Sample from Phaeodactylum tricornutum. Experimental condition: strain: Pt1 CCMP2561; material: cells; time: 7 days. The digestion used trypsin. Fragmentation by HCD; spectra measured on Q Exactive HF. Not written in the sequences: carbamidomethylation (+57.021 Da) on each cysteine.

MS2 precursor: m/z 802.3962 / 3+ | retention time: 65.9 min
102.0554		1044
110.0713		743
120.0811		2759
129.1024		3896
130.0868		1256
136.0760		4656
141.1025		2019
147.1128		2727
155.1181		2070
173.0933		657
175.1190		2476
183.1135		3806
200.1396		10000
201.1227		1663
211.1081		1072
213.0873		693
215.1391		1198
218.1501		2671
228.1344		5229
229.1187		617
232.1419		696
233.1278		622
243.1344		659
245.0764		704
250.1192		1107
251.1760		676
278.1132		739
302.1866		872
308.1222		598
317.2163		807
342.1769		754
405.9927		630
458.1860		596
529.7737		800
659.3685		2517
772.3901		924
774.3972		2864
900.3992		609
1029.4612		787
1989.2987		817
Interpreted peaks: 147.1128 [y1 +K]; 218.1501 [y2 +A]; 317.2163 [y3 +V]; 659.3685 [y7]; 774.3972 [y8 +N(+0.98)]; 772.3901 [y14^2]; 228.1344 [b2 +NL]; 342.1769 [b3 +N]; 129.1024 [y1-H2O]; 130.0868 [y1-NH3]; 201.1227 [y2-NH3]; 211.1081 [b2-NH3]; 200.1396 [a2]; 215.1391 [internal-EI-CO]; 229.1187 [internal-EV]; 243.1344 [internal-EI]; 245.0764 [internal-DE]; 250.1192 [internal-NY-CO]; 278.1132 [internal-NY]; 102.0554 [imm E]; 110.0713 [imm H]; 120.0811 [imm F]; 136.0760 [imm Y]
Match: NLNYDEIFEHEVKN(+0.98)GEGVVAK
Probability: 0.90
PTMs: deamidation on N14
Formula: C106H161N27O37
Calculated monoisotopic mass: 2404.1547 Da
Backbone bonds with an ion: 8 of 20
Residues the ladder does not order: N1-L2, Y4-I7, F8-K13, G15-V18